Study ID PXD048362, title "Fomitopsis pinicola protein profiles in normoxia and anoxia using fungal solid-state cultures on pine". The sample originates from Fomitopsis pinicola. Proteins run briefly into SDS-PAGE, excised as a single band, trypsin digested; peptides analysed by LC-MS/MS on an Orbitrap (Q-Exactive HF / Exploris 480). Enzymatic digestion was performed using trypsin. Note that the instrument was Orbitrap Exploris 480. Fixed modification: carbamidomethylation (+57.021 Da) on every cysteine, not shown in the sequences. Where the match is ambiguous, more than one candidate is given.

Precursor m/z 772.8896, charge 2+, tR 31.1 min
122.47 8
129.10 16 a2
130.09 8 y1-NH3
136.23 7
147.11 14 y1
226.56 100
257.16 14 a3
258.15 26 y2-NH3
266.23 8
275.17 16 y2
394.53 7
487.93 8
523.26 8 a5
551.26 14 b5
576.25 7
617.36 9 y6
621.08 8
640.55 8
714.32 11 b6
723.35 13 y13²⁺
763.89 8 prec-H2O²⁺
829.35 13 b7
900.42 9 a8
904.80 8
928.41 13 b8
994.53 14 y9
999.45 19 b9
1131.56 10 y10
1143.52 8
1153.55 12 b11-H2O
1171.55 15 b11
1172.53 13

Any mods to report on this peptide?
No modifications to list.

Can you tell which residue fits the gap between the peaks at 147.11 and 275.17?
The distance between the peaks is 128.06, which fits the residue mass of glutamine (Q), 128.06.

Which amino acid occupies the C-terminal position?
That is lysine (K).

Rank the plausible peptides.
- VGQEHYDVATAVQK [0.99]

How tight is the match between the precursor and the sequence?
Using the theoretical m/z of 772.8888, one obtains an error of +1.0 ppm.

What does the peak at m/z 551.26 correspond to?
Peak at m/z 551.26, assigned b5: the first 5 residues (VGQEH), charge 1+.